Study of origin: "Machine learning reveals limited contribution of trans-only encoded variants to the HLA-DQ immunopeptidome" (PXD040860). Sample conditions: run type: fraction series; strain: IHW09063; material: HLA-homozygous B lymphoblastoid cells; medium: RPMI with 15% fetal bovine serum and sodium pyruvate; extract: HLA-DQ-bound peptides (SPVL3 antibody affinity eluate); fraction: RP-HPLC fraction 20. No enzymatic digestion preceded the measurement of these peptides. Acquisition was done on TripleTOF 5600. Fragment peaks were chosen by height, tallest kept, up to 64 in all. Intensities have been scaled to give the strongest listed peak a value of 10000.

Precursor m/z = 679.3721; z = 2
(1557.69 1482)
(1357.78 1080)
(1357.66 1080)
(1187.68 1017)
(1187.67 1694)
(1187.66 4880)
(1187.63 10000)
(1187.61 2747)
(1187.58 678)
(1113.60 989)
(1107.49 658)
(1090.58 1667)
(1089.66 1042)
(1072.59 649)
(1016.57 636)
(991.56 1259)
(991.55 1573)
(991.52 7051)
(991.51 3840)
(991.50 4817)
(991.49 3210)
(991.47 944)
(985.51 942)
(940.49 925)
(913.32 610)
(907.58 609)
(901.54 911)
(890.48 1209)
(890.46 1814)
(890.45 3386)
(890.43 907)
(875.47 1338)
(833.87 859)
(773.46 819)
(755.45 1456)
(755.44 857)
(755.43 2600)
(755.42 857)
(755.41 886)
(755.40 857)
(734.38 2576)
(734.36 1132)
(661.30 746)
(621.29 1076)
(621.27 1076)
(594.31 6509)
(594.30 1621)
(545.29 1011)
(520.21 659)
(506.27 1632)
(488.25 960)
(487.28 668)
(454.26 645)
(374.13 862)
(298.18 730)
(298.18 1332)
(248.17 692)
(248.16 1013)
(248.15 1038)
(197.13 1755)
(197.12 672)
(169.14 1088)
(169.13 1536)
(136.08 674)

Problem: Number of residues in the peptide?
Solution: 13 residues in total.

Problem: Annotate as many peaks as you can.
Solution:
248.16: y2
621.27: y5
734.36: y6
890.45: y8
991.50: y9
1090.58: y10
1187.61: y11
594.31: y11++
298.18: internal-PVT
374.13: internal-DEE
454.26: internal-PVTGV

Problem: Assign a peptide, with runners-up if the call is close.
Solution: GIPVTGVLDEETK (0.99)

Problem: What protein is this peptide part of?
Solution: Matrix metalloproteinase-15 (MMP15, P51511), residues 91 to 103.

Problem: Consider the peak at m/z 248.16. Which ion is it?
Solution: The ion y2 gives the peak at m/z 248.16; it corresponds to the last 2 residues (TK), charge 1+.

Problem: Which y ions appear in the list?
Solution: y2, y5, y6, y8, y9, y10 and y11.

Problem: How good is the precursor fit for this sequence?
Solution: Referenced to the computed m/z of 679.3641, the error is +11.8 ppm.